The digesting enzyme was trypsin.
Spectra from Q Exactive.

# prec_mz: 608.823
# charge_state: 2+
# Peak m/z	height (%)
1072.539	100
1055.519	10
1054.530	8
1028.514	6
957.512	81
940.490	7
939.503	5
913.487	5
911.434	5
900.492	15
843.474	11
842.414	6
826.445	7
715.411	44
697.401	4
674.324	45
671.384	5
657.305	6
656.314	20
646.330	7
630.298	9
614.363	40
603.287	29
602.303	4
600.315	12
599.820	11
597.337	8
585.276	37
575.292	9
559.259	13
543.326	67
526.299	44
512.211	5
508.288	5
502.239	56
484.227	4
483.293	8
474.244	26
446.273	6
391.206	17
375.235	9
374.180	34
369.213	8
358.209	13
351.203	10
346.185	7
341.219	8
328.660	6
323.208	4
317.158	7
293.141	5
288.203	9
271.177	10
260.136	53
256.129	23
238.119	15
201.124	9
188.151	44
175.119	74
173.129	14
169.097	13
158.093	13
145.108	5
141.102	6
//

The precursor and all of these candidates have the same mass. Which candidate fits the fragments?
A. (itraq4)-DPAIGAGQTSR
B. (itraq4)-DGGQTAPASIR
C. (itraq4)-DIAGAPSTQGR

B, (itraq4)-DGGQTAPASIR. b and y ions matched to peaks: 3 for A, 18 for B and 3 for C.

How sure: 0.99
Marked peaks: 957.512 is y(10); 175.119 is y(1); 543.326 is y(5); 502.239 is b(4); 260.136 is b(1); 674.324 is b(6); 715.411 is y(7); 526.299 is y(5)-NH3; 614.363 is y(6); 585.276 is b(5)-H2O; 374.180 is b(3); 603.287 is b(5); 474.244 is a(4); 256.129 is internal-PAS; 656.314 is b(6)-H2O; 238.119 is internal-PAS-H2O; 900.492 is y(9); 173.129 is internal-SI-CO; 358.209 is y(7)^2; 158.093 is y(1)-NH3; 169.097 is internal-AP; 600.315 is precursor-NH3^2; 843.474 is y(8); 599.820 is precursor-H2O^2; 271.177 is y(2)-NH3; 375.235 is y(3); 288.203 is y(2); 575.292 is a(5); 201.124 is internal-SI; 597.337 is y(6)-NH3; 369.213 is internal-PASI; 346.185 is a(3); 940.490 is y(10)-NH3; 646.330 is a(6); 317.158 is b(2); 826.445 is y(8)-NH3; 446.273 is y(4); 842.414 is b(8); 141.102 is internal-AP-CO; 145.108 is cleaved tag; 911.434 is b(9)-H2O; 939.503 is y(10)-H2O; 484.227 is b(4)-H2O; 697.401 is y(7)-H2O